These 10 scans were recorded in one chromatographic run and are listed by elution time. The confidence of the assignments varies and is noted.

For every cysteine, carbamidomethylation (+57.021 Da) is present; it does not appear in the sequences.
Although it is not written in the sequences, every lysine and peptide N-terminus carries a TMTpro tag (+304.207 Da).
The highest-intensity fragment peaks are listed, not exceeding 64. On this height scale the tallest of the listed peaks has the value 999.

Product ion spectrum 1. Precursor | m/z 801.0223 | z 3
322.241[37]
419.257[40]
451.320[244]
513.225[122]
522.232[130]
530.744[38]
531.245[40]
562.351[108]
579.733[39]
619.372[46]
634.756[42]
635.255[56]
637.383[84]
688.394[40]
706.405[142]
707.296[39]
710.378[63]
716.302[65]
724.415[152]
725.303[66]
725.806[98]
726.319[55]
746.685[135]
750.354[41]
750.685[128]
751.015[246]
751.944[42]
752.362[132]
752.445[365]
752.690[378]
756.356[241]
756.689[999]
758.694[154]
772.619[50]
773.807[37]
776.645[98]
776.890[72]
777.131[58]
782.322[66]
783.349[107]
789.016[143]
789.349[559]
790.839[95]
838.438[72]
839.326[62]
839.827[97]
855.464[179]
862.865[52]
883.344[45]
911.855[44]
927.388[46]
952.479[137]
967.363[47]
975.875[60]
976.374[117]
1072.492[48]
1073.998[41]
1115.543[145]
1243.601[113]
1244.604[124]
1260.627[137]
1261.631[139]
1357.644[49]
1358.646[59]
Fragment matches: none made
Candidates: unassigned

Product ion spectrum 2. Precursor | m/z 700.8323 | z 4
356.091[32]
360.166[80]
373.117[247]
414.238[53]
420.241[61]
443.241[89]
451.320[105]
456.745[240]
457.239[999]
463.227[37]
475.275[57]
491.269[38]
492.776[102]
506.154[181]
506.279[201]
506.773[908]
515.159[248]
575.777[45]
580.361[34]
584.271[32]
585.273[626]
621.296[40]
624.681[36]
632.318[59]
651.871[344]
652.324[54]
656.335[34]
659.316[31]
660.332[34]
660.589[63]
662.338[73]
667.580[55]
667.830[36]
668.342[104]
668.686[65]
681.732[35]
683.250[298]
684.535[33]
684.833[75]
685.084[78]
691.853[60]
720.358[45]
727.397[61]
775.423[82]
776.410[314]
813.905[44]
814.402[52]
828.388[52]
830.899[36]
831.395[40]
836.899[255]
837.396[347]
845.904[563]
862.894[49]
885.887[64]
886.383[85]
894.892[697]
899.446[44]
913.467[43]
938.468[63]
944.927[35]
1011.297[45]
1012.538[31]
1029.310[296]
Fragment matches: none made
Candidates: no peptide assigned

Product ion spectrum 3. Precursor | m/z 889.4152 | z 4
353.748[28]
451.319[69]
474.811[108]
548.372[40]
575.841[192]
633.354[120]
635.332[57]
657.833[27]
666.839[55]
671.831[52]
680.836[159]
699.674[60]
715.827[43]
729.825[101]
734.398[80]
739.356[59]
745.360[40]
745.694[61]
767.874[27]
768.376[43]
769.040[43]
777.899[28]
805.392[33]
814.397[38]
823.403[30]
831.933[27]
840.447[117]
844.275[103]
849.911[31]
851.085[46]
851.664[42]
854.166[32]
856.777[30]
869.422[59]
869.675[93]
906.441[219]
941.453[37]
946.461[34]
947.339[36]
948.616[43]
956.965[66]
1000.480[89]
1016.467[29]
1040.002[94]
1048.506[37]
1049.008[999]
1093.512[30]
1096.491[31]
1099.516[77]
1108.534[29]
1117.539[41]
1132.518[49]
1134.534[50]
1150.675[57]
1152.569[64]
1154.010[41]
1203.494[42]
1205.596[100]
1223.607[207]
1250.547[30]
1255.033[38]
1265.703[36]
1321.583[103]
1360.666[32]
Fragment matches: 451.319 = y1 +K; 353.748 = y3(2+) +RV; 948.616 = y5 +LE; 474.811 = y5(2+); 1150.675 = y7 +SD; 575.841 = y7(2+); 1265.703 = y8 +D; 633.354 = y8(2+); 777.899 = y11(2+) +SSD; 906.441 = y13(2+) +PC; 956.965 = y14(2+) +T; 1000.480 = y15(2+) +S; 1049.008 = y16(2+) +P; 699.674 = y16(3+); 1117.539 = y17(2+) +H; 745.360 = y17(3+); 769.040 = y18(3+) +A; 941.453 = y23(3+); 1250.547 = b9; 1321.583 = b10 +A; 729.825 = b11(2+) +H; 1040.002 = y16-H2O(2+); 1108.534 = y17-H2O(2+); 635.332 = b4-H3PO4; 1016.467 = b7-H2O; 1152.569 = b9-H3PO4; 1223.607 = b10-H3PO4; 1360.666 = b11-H3PO4; 680.836 = b11-H3PO4(2+); 823.403 = b14-H3PO4(2+); 1096.491 = b19-H3PO4(2+); 1154.010 = b20-H3PO4(2+); 1255.033 = b22-H3PO4(2+); 745.694 = y17(3+) M+1
Candidates:
1. S[+79.9663]SSSVTTSEAHPSTPCSSDDSDLERVK (prob. 0.30)
2. SSSS[+79.9663]VTTSEAHPSTPCSSDDSDLERVK (prob. 0.25)
3. SSS[+79.9663]SVTTSEAHPSTPCSSDDSDLERVK (prob. 0.20)
4. SS[+79.9663]SSVTTSEAHPSTPCSSDDSDLERVK (prob. 0.15)
The doubt is over which residue is modified.

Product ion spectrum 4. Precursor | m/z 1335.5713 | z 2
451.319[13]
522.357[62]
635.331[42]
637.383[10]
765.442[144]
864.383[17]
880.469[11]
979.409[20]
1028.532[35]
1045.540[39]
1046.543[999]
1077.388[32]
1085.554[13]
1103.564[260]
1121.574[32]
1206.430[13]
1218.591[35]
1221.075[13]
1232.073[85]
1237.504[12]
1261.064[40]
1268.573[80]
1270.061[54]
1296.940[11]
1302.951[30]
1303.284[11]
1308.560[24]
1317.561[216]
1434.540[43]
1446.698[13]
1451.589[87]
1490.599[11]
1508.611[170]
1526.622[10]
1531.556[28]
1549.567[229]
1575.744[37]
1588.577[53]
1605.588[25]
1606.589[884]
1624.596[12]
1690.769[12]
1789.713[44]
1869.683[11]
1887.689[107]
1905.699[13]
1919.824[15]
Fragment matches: none made
Candidates: no reliable match

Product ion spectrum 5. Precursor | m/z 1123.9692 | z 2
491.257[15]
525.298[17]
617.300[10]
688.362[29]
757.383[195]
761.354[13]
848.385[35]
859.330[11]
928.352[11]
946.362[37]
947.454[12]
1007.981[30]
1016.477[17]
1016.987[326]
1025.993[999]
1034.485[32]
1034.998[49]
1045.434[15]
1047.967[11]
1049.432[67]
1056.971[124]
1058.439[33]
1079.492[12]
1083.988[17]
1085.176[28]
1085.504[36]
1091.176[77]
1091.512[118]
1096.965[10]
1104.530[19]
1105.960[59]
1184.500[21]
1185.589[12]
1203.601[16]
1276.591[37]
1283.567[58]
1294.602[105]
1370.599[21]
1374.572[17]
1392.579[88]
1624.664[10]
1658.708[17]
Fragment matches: 491.257 = y5; 859.330 = y9; 946.362 = y10 +S; 1045.434 = y11 +V; 1392.579 = y14 +PYS; 525.298 = b2 +GY; 688.362 = b3 +Y; 617.300 = y7-H3PO4; 761.354 = y9-H3PO4; 848.385 = y10-H3PO4; 928.352 = y10-H2O; 947.454 = y11-H3PO4; 1034.485 = y12-H3PO4; 1294.602 = y14-H3PO4; 1374.572 = y14-H2O; 1624.664 = y16-H3PO4; 757.383 = b4-H3PO4; 1104.530 = b7-H3PO4; 1184.500 = b7-H2O; 1203.601 = b8-H3PO4; 1283.567 = b8-H2O; 1370.599 = b9-H2O; 1658.708 = b13-H3PO4
Candidates:
1. GYYS[+79.9663]PYSVSGSGS[+79.9663]TAGSR (prob. 0.80)
2. GYYS[+79.9663]PYSVSGS[+79.9663]GSTAGSR (prob. 0.15)
The doubt is over which residue is modified.

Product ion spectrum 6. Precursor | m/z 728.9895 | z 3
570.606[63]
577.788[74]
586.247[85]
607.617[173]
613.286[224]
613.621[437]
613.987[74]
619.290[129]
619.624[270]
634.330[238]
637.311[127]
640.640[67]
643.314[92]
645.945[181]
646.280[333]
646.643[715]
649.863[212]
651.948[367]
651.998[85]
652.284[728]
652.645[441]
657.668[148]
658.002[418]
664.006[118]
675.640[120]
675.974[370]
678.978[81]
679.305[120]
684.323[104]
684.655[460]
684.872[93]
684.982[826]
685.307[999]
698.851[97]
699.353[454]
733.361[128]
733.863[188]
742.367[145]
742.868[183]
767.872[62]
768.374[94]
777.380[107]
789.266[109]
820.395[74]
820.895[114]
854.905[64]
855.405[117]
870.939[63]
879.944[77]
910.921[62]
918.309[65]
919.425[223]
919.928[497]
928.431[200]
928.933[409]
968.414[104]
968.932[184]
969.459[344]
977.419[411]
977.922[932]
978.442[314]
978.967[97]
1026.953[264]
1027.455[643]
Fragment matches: 789.266 = y7; 918.309 = y8 +E; 577.788 = b6(2+); 634.330 = b7(2+) +L; 698.851 = b8(2+) +E; 742.367 = b9(2+) +S; 977.419 = b13(2+); 1026.953 = b14(2+) +V; 649.863 = b8-H3PO4(2+); 733.361 = b9-H2O(2+); 820.395 = b11-H3PO4(2+); 928.431 = b13-H3PO4(2+); 968.414 = b13-H2O(2+); 733.863 = b9-H2O(2+) M+1; 742.868 = b9(2+) M+1; 820.895 = b11-H3PO4(2+) M+1; 928.933 = b13-H3PO4(2+) M+1; 977.922 = b13(2+) M+1
Candidates:
1. FRIS[+79.9663]HELESSS[+79.9663]SEVN (prob. 0.30)
2. FRIS[+79.9663]HELES[+79.9663]SSSEVN (prob. 0.25)
3. FRIS[+79.9663]HELESS[+79.9663]SSEVN (prob. 0.25)
4. FRIS[+79.9663]HELESSSS[+79.9663]EVN (prob. 0.15)
The doubt is over which residue is modified.

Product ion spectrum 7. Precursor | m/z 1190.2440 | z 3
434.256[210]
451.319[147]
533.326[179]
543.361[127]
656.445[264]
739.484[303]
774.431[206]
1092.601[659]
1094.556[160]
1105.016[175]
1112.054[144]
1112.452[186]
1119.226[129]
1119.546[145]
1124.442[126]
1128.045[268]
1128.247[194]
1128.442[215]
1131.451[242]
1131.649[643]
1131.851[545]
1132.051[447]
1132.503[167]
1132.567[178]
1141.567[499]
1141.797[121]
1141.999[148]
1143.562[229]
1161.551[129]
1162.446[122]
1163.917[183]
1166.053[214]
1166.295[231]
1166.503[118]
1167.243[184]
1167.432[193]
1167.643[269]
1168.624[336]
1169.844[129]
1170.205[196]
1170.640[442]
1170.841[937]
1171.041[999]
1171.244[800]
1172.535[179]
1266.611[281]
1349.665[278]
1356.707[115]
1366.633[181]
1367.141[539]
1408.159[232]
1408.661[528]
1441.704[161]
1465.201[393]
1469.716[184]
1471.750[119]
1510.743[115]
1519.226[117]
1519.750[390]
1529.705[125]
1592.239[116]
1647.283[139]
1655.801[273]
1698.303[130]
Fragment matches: 543.361 = y5; 656.445 = y6 +I; 1266.611 = y11; 434.256 = b1 +E; 533.326 = b2 +V; 774.431 = b5 +GPS; 1356.707 = b13; 1094.556 = b20(2+); 1366.633 = b25(2+); 739.484 = y7-H3PO4; 1168.624 = y11-H3PO4; 1469.716 = y30-H3PO4(2+); 1408.159 = b26-H3PO4(2+); 1367.141 = b25(2+) M+1; 1408.661 = b26-H3PO4(2+) M+1
Candidates:
1. EVGPSPGGGGSGINPAYRTEDANEDT[+79.9663]IGVLVR (prob. 0.90)

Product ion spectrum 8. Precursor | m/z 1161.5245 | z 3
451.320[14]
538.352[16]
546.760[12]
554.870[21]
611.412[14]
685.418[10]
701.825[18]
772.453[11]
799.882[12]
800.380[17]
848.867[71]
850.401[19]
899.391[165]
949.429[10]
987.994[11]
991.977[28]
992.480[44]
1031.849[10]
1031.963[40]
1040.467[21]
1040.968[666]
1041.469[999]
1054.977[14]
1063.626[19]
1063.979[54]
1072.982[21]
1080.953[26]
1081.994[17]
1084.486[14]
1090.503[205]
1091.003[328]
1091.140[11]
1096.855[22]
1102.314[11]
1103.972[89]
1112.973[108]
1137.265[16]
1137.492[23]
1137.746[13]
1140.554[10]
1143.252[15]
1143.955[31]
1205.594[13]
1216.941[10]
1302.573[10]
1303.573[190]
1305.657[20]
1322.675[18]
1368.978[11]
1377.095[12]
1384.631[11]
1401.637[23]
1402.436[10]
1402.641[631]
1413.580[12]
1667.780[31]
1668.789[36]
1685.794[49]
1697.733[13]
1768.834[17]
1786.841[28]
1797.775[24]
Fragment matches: 451.320 = y1 +K; 538.352 = y2 +S; 685.418 = y3 +F; 772.453 = y4 +S; 1413.580 = y9; 848.867 = y12(2+) +PSV; 1797.775 = y13 +T; 899.391 = y13(2+); 1040.968 = y16(2+) +PSV; 1090.503 = y17(2+) +V; 1303.573 = b10; 1402.641 = b11 +V; 1685.794 = b14 +PSV; 1786.841 = b15 +T; 799.882 = y12-H3PO4(2+); 850.401 = y13-H3PO4(2+); 991.977 = y16-H3PO4(2+); 1031.963 = y16-H2O(2+); 1081.994 = y17-NH3(2+); 1205.594 = b10-H3PO4; 1384.631 = b11-H2O; 1667.780 = b14-H2O; 1768.834 = b15-H2O; 800.380 = y12-H3PO4(2+) M+1; 992.480 = y16-H3PO4(2+) M+1; 1041.469 = y16(2+) M+1; 1091.003 = y17(2+) M+1; 1668.789 = b14-H2O M+1
Candidates:
1. DSAS[+79.9663]DTASAIVPSVTPSVDS[+79.9663]DDESFSK (prob. 0.30)
2. DS[+79.9663]ASDTASAIVPSVTPSVDS[+79.9663]DDESFSK (prob. 0.25)
3. DSASDT[+79.9663]ASAIVPSVTPSVDS[+79.9663]DDESFSK (prob. 0.10)
4. DSASDTAS[+79.9663]AIVPSVTPSVDS[+79.9663]DDESFSK (prob. 0.10)
The doubt is over which residue is modified.

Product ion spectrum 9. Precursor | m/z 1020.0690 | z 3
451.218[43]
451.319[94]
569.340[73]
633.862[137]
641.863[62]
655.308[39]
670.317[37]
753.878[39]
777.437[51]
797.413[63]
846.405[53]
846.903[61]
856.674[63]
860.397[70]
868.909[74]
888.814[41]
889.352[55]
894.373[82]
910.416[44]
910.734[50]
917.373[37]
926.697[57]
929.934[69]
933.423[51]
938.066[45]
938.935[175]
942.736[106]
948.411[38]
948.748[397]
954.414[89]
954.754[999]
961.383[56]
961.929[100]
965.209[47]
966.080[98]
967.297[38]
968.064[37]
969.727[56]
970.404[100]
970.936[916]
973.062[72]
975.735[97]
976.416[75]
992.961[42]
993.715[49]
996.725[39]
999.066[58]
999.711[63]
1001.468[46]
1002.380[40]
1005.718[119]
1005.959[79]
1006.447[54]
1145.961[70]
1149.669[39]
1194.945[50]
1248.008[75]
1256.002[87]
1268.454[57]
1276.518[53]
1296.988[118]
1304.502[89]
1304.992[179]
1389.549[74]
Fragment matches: none made
Candidates: unassigned

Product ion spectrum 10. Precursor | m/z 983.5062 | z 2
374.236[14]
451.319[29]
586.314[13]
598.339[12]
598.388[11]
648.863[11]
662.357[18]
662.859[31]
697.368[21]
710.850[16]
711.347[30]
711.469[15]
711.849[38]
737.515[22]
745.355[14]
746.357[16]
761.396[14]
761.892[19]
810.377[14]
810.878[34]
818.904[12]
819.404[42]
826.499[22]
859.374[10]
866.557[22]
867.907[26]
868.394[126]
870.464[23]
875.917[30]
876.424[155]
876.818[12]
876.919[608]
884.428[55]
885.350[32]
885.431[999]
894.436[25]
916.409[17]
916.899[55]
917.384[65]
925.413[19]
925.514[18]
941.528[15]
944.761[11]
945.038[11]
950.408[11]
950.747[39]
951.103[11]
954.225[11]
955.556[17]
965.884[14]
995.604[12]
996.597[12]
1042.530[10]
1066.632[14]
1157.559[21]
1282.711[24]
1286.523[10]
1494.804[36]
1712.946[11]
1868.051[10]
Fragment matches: none made
Candidates: unknown

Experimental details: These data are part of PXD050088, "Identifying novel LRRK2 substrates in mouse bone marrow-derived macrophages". Species sampled: Mus musculus. Recorded for this sample: material: bone marrow-derived macrophages. Protease used: trypsin. Instrument = Orbitrap Eclipse; fragmentation = CID.